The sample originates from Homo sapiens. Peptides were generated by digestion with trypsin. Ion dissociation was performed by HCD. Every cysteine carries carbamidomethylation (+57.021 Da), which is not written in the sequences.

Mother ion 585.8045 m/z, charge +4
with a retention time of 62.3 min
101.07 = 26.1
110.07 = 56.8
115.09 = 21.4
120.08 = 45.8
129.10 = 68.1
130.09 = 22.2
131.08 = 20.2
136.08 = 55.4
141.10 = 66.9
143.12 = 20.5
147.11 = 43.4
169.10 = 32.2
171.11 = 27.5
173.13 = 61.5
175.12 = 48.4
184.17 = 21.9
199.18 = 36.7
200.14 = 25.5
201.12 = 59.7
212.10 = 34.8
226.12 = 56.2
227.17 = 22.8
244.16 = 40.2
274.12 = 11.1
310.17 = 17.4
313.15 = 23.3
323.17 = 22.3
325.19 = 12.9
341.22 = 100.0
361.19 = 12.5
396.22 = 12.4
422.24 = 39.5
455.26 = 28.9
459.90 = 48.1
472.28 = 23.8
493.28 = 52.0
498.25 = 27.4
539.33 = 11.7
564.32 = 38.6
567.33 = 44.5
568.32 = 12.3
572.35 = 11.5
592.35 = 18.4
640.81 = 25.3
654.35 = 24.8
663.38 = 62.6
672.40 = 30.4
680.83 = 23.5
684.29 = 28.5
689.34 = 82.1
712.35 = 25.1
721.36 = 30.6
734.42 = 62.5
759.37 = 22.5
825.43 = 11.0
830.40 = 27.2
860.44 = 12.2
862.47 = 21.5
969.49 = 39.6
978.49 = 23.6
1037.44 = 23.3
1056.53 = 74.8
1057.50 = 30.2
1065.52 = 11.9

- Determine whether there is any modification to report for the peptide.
  No, none.

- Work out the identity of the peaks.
  - y1, 147.11
- y2, 244.16
- y3, 341.22
- y3(2+), 171.11
- y4, 455.26
- y6, 721.36
- y6(2+), 361.19
- y9, 978.49
- y10, 1065.52
- y12(2+), 640.81
- y13(2+), 689.34
- y13(3+), 459.90
- b2, 169.10
- b5, 493.28
- b6, 564.32
- b7, 663.38
- b8, 734.42
- b10, 862.47
- y1-H2O, 129.10
- y1-NH3, 130.09
- y13-NH3(2+), 680.83
- y15-H2O(2+), 759.37
- y17-H2O(2+), 830.40
- a2, 141.10
- internal-SI-CO, 173.13
- internal-SI, 201.12
- internal-PN, 212.10
- internal-PQ, 226.12
- internal-TPN, 313.15
- internal-PPQ, 323.17
- internal-PQV, 325.19
- internal-PQVA, 396.22
- internal-PPQV, 422.24
- Q immonium, 101.07
- H immonium, 110.07

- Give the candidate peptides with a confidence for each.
  APPQVAVAAGTPNTSGSIHENPPK (confident)

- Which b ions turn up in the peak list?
  b2, b5, b6, b7, b8 and b10.

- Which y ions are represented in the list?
  y1, y2, y3, y4, y6, y9, y10, y12 and y13.